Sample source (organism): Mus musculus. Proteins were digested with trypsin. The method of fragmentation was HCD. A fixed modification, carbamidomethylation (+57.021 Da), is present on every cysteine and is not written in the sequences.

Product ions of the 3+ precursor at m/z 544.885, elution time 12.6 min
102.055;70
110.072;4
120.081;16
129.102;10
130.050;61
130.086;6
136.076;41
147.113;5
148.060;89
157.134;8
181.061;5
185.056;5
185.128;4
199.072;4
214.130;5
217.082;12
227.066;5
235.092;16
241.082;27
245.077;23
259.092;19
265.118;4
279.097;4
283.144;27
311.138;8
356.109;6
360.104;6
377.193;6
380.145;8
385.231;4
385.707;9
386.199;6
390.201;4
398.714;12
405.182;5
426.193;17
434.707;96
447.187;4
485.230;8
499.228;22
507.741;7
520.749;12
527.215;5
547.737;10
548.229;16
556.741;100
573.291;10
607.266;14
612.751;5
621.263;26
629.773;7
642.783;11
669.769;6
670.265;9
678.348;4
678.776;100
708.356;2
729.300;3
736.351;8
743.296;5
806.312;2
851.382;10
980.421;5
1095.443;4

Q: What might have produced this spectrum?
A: RNRYYDEDEDEE (confidence 99%)

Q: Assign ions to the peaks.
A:
b(10)++ 678.776
b(8)++ 556.741
b(6)++ 434.707
y(1) 148.060
Imm-E 102.055
y(1)-H2O 130.050
Imm-Y 136.076
b(9)++ 621.263
internal DE 245.077
b(7)++ 499.228
y(2)-H2O 259.092
b(6)-NH3++ 426.193
b(8)-NH3++ 548.229
internal DE-CO 217.082
b(6)-NH3 851.382
b(8)-H2O++ 547.737
b(4)-NH3 573.291
b(10)-NH3++ 670.265
b(5)-NH3 736.351
b(5)++ 377.193
internal DED 360.104
b(10)-H2O++ 669.769
b(7)-NH3 980.421
internal DE-H2O 227.066
b(3)++ 214.130
b(11)++ 743.296
b(9)-NH3++ 612.751
b(8)-NH3 1095.443
internal YD 279.097

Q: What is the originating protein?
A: LIM domain and actin-binding protein 1 (Lima1, Q9ERG0), residues 742 to 753.

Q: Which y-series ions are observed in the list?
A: y1.